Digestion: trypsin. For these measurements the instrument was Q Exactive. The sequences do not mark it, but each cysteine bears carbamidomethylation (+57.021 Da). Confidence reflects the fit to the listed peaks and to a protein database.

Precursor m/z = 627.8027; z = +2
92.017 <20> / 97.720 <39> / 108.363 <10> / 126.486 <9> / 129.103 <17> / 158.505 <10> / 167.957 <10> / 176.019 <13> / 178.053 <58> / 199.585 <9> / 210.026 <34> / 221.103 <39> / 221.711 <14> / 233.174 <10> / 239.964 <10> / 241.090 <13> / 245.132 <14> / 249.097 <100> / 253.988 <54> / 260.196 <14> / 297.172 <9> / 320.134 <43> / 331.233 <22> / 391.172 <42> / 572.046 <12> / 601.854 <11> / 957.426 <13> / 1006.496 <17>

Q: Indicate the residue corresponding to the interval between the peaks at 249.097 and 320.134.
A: Observed 71.037, residue mass 71.037, matched to alanine (A).

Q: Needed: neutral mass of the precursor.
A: Subtract 1.00728 from the m/z and multiply the result by 2: 1253.591 Da.

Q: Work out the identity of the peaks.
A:
260.196 y2 +LK
331.233 y3 +A
1006.496 y9
249.097 b2 +[-17.0265]-QH
320.134 b3 +A
391.172 b4 +A
129.103 y1-H2O
221.103 a2

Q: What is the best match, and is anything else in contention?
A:
  [-17.0265]-QHAAMCLEALK (firm, 99%)